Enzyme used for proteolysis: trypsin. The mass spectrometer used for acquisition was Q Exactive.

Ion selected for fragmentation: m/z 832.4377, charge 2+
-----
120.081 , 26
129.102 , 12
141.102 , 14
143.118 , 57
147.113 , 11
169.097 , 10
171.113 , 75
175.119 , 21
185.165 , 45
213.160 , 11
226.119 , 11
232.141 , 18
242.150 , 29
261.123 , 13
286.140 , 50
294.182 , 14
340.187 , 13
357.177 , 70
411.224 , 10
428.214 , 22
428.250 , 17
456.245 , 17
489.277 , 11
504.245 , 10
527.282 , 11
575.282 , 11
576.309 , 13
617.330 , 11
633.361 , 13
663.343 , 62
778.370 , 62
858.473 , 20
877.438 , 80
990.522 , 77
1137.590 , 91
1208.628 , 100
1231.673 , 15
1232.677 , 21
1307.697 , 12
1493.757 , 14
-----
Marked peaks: {"120.08": "imm F", "143.12": "a(2)+", "171.11": "b(2)+", "175.12": "y(1)+", "185.17": "IV-CO internal", "213.16": "IV internal", "232.14": "y(2)+", "242.15": "b(3)+", "286.14": "VAD internal", "357.18": "b(4)+", "428.25": "a(5)+", "456.25": "b(5)+", "489.28": "y(5)+", "527.28": "b(6)+", "576.31": "y(6)+", "663.34": "y(7)+", "778.37": "y(8)+", "877.44": "y(9)+", "990.52": "y(10)+", "1137.59": "y(11)+", "1208.63": "y(12)+", "1307.70": "y(13)+", "1493.76": "y(15)+"}
Top candidate: AVADVAFIVDSSGSIGR [50%]; else AVADVAFLVDSSGSIGR [50%]
I/L variants: identical fragment masses.